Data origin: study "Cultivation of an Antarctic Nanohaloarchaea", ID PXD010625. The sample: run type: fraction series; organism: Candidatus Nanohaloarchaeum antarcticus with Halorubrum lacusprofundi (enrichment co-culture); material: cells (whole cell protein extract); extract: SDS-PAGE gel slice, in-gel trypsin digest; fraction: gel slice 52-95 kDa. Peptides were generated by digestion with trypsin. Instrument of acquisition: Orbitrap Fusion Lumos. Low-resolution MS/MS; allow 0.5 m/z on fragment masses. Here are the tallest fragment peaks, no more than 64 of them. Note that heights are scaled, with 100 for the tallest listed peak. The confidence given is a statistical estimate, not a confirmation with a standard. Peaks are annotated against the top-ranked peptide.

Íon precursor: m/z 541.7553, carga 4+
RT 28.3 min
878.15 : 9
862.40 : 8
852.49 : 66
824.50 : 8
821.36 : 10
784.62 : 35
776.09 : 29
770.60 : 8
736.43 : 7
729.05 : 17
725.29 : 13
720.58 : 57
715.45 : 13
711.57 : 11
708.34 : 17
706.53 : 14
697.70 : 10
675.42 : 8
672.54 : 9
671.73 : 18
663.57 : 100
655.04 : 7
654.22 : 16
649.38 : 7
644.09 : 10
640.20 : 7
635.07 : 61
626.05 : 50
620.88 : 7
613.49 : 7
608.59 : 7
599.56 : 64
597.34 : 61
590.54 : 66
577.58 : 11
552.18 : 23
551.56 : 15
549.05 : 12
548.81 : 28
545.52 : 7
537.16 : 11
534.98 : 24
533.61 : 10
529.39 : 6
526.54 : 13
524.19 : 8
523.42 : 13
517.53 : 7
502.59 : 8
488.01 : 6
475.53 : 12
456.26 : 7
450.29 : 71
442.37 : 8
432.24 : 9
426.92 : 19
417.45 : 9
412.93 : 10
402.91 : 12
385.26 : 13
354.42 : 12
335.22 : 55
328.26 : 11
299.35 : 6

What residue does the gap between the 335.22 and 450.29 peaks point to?
The gap is 115.07, which matches aspartate (D), residue mass 115.03.

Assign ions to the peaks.
y2 +C(cam)R = 335.22; y3 +D = 450.29; y4 +F = 597.34; y9^2 = 534.98; y10^2 +F = 608.59; b4 = 442.37; b7 +VSS = 715.45; b8 +H = 852.49; b8^2 = 426.92; b9^2 +P = 475.53; b10^2 +F = 548.81; b11^2 +T = 599.56; b12^2 +A = 635.07; b13^2 +G = 663.57; b14^2 +N = 720.58; b15^2 +Q = 784.62; y3-H2O = 432.24; y5-NH3 = 708.34; y6-H2O = 821.36; b11-H2O^2 = 590.54; b12-H2O^2 = 626.05; b14-H2O^2 = 711.57; a8 = 824.50; b5-H2O or b15^3 = 523.42; y5 or y12^2 = 725.29

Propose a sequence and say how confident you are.
GRLDVSSHPFTAGNQFDC(cam)R (99%)

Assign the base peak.
m/z: 663.57 | Ion: b13^2 | Description: the first 13 residues (GRLDVSSHPFTAG), charge 2+

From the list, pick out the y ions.
y2, y3, y4, y9 and y10.

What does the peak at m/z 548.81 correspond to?
Identity of m/z 548.81: b10^2 - the first 10 residues (GRLDVSSHPF), charge 2+.